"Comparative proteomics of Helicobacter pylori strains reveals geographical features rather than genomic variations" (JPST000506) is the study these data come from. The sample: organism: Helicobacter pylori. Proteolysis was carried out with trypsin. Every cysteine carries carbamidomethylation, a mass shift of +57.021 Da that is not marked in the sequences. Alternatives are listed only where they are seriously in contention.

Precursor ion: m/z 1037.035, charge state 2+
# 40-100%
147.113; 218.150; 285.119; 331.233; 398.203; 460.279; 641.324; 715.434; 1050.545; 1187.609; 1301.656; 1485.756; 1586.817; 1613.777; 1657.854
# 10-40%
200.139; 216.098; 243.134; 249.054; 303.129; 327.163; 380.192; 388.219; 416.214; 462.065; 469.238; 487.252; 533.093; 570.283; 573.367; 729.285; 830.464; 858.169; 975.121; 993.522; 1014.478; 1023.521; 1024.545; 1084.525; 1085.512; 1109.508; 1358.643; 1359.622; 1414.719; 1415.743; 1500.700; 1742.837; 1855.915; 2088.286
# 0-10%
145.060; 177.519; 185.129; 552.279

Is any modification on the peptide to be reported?
None to report.

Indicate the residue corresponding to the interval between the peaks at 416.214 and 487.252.
The spacing comes out at 71.038. That corresponds to alanine (A), residue mass 71.037.

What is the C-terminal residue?
Lysine, K.

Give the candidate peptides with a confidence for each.
SGASIATALNHGYDAAIEIAK [0.99]

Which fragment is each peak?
[(218.150, "y2"), (1050.545, "y10"), (1301.656, "y12"), (147.113, "y1"), (460.279, "y4"), (1485.756, "y14"), (1613.777, "b17"), (641.324, "b8-H2O"), (331.233, "y3"), (1187.609, "y11"), (285.119, "b4-H2O"), (398.203, "b5-H2O"), (1586.817, "y15"), (715.434, "y7"), (1657.854, "y16"), (1414.719, "y13"), (303.129, "b4"), (1500.700, "b16"), (1742.837, "b18"), (216.098, "b3"), (487.252, "b6"), (1358.643, "b14"), (1855.915, "b19"), (1415.743, "y13 M+1"), (1023.521, "b11"), (243.134, "IE internal"), (416.214, "b5"), (469.238, "b6-H2O"), (993.522, "y9"), (570.283, "b7-H2O"), (573.367, "y5"), (830.464, "y8"), (200.139, "y2-H2O"), (388.219, "a5"), (145.060, "b2"), (185.129, "IA internal")]